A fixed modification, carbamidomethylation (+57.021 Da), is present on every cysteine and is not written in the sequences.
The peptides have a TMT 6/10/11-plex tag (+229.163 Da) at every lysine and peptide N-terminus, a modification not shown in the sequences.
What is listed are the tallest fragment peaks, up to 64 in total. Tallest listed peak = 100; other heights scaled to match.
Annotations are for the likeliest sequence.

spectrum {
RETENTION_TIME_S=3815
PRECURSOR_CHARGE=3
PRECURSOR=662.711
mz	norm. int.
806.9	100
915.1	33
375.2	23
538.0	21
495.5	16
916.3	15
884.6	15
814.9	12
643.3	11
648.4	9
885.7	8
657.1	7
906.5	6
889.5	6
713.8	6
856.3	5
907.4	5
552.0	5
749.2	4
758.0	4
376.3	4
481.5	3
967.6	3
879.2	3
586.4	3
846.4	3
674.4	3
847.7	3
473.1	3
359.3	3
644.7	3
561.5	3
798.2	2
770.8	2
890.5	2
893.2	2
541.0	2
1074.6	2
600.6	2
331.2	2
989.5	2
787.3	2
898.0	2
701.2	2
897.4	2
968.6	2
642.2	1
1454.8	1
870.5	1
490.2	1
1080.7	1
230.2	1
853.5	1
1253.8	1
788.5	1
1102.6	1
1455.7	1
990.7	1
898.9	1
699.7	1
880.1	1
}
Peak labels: nothing assigned
First choice: no reliable match
Precursor neutral mass: 1985.111 Da

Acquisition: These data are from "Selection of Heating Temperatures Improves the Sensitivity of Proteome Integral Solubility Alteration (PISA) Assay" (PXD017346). This one is from Homo sapiens. Enzyme used for proteolysis: trypsin. The spectra come from Orbitrap Fusion, and fragmentation was by CID. Fragment tolerance: 0.5 m/z.